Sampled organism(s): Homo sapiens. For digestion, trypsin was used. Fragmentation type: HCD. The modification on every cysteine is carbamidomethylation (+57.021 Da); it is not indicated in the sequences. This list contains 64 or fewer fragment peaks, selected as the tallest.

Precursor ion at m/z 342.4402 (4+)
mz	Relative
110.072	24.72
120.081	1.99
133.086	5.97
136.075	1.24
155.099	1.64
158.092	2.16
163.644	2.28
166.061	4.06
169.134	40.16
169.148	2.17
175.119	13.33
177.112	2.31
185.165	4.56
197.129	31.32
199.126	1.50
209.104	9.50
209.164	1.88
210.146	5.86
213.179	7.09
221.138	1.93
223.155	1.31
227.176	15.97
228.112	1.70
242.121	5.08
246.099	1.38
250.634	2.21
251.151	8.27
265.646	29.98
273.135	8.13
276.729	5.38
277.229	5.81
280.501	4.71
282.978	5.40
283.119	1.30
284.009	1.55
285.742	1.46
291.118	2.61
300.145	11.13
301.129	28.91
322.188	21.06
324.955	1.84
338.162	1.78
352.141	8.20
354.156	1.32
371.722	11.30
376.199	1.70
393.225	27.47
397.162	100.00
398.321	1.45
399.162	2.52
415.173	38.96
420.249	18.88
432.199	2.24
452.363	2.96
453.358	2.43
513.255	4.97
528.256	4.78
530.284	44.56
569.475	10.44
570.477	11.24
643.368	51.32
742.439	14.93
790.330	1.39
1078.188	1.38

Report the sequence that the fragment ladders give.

Neutral mass 1365.732 Da (precursor m/z 342.4402, 4+).

The y ladder begins at 19.018 (water plus a proton) and is read from the C-terminus:
y1 175.119: +156.101 = R
y2 322.188: +147.069 = F
y3 393.225: +71.037 = A
y4 530.284: +137.059 = H
y5 643.368: +113.084 = L/I
y6 742.439: +99.071 = V
Final y -> MH+: 624.30 = a gap that this step does not resolve

The b ladder begins at 1.007 (a proton) and is read from the N-terminus:
b2 301.129: +300.122 = maybe H + Y, or N + W; order not shown
b3 415.173: +114.044 = N
b4 528.256: +113.083 = L/I

Between the cleavages of b 528.256 and y 742.439, by the precursor mass: 97.05 = P

These steps get as far as [300.122]NLPVLHAFR, leaving the gaps open. Any L could be I.

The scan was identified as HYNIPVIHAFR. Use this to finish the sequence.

HY accounts for the 300.122 gap (calc. 300.122).
Peptide mass: 1365.731 Da (calculated).

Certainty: high
Labelled peaks: 110.072 [imm. H], 120.081 [imm. F], 136.075 [imm. Y], 158.092 [y1-17], 169.134 [internal PV-28], 175.119 [y1], 197.129 [internal PV], 209.104 [internal HA], 223.155 [internal IH-28], 251.151 [internal IH], 265.646 [y4^2], 273.135 [a2], 280.501 [y7^3], 283.119 [b2-18], 301.129 [b2], 322.188 [y2], 371.722 [y6^2], 376.199 [y3-17], 393.225 [y3], 397.162 [b3-18], 415.173 [b3], 420.249 [y7^2], 513.255 [y4-17], 528.256 [b4], 530.284 [y4], 643.368 [y5], 742.439 [y6]